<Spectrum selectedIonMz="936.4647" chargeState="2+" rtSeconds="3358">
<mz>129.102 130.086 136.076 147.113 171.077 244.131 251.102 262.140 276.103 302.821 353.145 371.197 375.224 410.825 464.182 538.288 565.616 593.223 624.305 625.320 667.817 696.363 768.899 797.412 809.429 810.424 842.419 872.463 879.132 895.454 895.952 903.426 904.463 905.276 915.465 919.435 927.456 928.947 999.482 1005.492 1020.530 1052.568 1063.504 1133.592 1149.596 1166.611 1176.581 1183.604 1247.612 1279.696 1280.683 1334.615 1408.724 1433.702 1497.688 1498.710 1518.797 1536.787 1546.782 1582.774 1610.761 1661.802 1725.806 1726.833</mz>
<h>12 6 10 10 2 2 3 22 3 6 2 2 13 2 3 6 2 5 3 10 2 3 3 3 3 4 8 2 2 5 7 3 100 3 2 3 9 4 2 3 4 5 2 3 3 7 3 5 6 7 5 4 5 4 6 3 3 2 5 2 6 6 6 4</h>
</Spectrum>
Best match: STM[+15.9949]QELNSRLASYLDK - 0.99
Modifications: oxidation on M3
Explained intensity: 82%
Cleavages seen: 13 of 15
Measured neutral mass: 1870.915 Da
Order taken from the database: S1-T2, S8-R9
Ions assigned: 129.10 is y(1)-18, 130.09 is y(1)-17, 136.08 is imm(Y), 147.11 is y(1), 171.08 is b(2)-18, 244.13 is y(2)-18, 251.10 is int. SY, 262.14 is y(2), 276.10 is int. M[+15.9949]Q, 375.22 is y(3), 464.18 is b(4), 538.29 is y(4), 593.22 is b(5), 624.31 is b(11)^2+, 625.32 is y(5), 667.82 is b(12)^2+, 696.36 is y(6), 768.90 is y(13)^2+, 809.43 is y(7), 810.42 is y(14)-64^2+, 842.42 is y(14)^2+, 904.46 is parent-64^2+, 927.46 is parent-18^2+, 999.48 is b(9)-64, 1052.57 is y(9), 1063.50 is b(9), 1149.60 is y(10)-17, 1166.61 is y(10), 1176.58 is b(10), 1183.60 is b(11)-64, 1247.61 is b(11), 1279.70 is y(11), 1334.62 is b(12), 1408.72 is y(12), 1433.70 is b(13)-64, 1497.69 is b(13), 1518.80 is y(13)-18, 1536.79 is y(13), 1546.78 is b(14)-64, 1610.76 is b(14), 1661.80 is b(15)-64, 1725.81 is b(15)

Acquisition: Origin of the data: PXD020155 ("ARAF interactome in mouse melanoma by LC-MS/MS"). Derived from Mus musculus. Experimental condition: strain: NRAS-mutated mouse melanoma cells; material: cultured melanoma cells; medium: HAM F-12 with 10% fetal bovine serum; extract: anti-ARAF immunoprecipitation, on-bead tryptic digest. Enzymatic digestion was performed using trypsin. Spectra from Q Exactive HF-X, fragmentation method HCD.